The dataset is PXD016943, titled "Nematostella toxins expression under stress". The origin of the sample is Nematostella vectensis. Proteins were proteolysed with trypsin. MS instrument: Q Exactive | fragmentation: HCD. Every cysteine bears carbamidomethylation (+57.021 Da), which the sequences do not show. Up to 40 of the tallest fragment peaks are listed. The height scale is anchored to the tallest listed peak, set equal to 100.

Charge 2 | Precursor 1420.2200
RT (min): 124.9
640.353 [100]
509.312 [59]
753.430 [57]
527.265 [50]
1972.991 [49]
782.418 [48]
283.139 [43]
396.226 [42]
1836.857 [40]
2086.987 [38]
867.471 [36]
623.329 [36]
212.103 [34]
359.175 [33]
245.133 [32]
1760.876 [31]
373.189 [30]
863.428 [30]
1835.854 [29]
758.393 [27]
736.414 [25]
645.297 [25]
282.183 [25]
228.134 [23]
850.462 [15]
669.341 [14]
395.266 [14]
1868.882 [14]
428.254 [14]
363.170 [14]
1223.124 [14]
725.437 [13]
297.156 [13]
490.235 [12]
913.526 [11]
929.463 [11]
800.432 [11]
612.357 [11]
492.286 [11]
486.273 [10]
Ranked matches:
1. MINPALINPDPLSDEDKLPNAQYAIS (confidence 0.90)
Modifications: none
Elemental formula: C125H199N31O42S
Precursor error: +5.1 ppm
Matched intensity: 70%
Bonds covered: 8 of 25
Order not fixed by the main ion series: M1-I2, P4-A5, P9-D10, P11-L18, P19-S26
Annotated peaks: [(212.103, "int. NP"), (228.134, "int. IN"), (245.133, "b2"), (282.183, "int. PAL"), (283.139, "int. NPA"), (359.175, "b3"), (363.170, "int. AQY"), (395.266, "int. PALI"), (396.226, "int. INPA"), (509.312, "int. PALIN"), (527.265, "b5"), (612.357, "a6"), (623.329, "b6-NH3"), (640.353, "b6"), (645.297, "int. PNAQYA"), (725.437, "a7"), (736.414, "b7-NH3"), (753.430, "b7"), (850.462, "b8-NH3"), (863.428, "y8"), (867.471, "b8"), (929.463, "y17-H2O²⁺"), (1760.876, "y16"), (2086.987, "y19")]